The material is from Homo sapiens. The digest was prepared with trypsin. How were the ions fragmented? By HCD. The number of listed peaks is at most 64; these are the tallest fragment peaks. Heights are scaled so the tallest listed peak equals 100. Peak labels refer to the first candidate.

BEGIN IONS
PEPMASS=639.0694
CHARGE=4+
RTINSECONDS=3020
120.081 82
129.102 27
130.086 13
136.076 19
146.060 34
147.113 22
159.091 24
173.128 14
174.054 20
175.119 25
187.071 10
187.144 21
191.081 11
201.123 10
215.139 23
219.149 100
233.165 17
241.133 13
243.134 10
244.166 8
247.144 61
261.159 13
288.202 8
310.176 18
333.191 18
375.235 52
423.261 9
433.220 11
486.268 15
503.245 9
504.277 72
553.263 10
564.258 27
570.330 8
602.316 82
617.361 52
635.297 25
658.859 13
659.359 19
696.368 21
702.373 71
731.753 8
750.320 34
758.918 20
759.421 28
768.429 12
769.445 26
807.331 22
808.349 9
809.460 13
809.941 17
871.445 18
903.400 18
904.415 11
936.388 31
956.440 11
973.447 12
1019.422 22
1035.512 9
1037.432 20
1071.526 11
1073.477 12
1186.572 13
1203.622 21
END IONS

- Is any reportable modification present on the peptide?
  Modifications to report: none.

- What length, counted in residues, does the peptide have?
  The peptide has 22 residues.

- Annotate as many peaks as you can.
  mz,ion
147.113,y1 +K
333.191,y2 +W
1203.622,y10
602.316,y10 2+
658.859,y11 2+ +L
702.373,y12 2+ +S
758.918,y13 2+ +I
433.220,b3 +REF
564.258,b4 +M
635.297,b5 +A
750.320,b6 +D
936.388,b8 +GE
1037.432,b9 +T
129.102,y1-H2O
130.086,y1-NH3
1019.422,b9-H2O
120.081,immonium F
159.091,immonium W
659.359,y11 2+ M+1
759.421,y13 2+ M+1

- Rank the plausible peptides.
  REFMADGETISLPGNREGFLWK
Probability correct: 99%
Other candidates: none found

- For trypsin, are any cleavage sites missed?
  2, located after R1 and R16.